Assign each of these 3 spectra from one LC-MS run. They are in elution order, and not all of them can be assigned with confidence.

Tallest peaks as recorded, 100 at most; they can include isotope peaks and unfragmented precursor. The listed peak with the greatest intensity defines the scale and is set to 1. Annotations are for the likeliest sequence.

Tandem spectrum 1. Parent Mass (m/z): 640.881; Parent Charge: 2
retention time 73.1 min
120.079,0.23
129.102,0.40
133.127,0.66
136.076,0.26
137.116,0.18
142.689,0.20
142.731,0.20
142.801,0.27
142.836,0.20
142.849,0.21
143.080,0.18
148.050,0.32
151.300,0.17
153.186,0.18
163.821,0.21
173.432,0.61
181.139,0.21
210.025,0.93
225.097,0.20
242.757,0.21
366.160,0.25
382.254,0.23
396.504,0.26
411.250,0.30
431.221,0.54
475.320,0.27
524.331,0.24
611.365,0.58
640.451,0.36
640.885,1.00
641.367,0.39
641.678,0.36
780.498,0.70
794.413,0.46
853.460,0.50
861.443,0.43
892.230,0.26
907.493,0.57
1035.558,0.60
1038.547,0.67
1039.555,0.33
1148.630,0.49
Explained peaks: 181.139: y1 | 640.885: p^2 | 794.413: y6 | 907.493: y7 | 1035.558: y8 | 1148.630: y9
Proposed peptide: K[+4.0251]LQLELNQER[+6.0201]
Conf.: firm
Next best: nothing close

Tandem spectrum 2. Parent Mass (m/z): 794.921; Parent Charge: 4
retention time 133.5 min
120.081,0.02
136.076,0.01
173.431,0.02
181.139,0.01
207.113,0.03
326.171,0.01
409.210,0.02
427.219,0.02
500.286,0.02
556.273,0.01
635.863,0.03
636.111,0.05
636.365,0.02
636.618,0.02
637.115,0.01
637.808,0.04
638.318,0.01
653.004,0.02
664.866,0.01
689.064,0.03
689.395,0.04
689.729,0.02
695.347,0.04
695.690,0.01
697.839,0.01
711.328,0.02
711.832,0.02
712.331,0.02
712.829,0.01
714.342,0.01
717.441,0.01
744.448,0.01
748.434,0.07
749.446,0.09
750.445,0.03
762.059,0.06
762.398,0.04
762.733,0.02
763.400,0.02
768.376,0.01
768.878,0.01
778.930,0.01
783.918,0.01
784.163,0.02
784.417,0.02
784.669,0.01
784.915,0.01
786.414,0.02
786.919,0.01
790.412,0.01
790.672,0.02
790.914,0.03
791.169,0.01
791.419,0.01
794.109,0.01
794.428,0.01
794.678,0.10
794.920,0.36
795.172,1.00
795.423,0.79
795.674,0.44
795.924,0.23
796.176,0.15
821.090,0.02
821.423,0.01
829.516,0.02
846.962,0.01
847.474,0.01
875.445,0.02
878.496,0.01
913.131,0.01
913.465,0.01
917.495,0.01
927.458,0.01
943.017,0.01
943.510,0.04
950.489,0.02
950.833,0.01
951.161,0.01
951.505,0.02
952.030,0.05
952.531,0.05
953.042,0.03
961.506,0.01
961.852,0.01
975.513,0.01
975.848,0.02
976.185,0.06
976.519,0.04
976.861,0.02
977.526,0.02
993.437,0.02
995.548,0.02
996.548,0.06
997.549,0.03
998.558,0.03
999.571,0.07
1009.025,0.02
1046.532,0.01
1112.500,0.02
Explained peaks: 120.081: F immonium | 136.076: Y immonium | 181.139: y1 | 207.113: a2 | 637.808: b11^2 | 689.064: y16^3 | 689.395: y16^3 iso1 | 689.729: y16^3 iso2 | 717.441: y5 | 790.412: p-H2O^4 | 790.672: p-NH3^4 | 794.920: p^4 | 795.172: p^4 iso1 | 795.423: p^4 iso2 | 795.674: p^4 iso3 | 846.962: y13^2 | 847.474: y20^3 | 943.017: y15-H2O^2 | 943.510: y15-NH3^2 | 950.489: b24^3 | 952.030: y15^2 | 952.531: y15^2 iso1 | 1112.500: b10
Proposed peptide: SFGTEDR[+6.0201]PTDR[+6.0201]PIPPR[+6.0201]DEVFEYIIFR[+6.0201]
Conf.: fair
Next best: nothing close

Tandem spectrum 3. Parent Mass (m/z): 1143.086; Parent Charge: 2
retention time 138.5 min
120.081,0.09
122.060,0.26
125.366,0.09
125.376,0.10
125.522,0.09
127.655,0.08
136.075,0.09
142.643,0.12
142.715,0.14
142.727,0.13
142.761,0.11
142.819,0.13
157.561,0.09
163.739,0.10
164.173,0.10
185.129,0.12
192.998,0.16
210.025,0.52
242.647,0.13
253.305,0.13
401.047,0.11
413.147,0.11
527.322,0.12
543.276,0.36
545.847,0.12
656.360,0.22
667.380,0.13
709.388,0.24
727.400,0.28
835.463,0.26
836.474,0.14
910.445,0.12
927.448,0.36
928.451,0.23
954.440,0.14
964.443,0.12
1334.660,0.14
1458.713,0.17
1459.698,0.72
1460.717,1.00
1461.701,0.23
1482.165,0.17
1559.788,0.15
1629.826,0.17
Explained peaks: 136.075: Y immonium | 185.129: b2 | 543.276: b6 | 656.360: b7 | 667.380: y6 | 709.388: b8-H2O | 727.400: b8 | 835.463: y8 | 836.474: y8 iso1 | 1459.698: y13 | 1629.826: y15
Proposed peptide: ALAETGIAVPSYYNPAAVNPMK[+8.0142]
Conf.: fair
Next best: nothing close

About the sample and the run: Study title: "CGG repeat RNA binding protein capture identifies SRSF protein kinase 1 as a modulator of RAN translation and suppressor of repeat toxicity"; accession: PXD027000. Derived from Homo sapiens. The sample: strain: HEK293T; material: cells; extract: FLAG pull-down of PP7-tagged RNA. Cleavage enzyme: trypsin. Note that the data were acquired on Orbitrap Fusion with HCD fragmentation.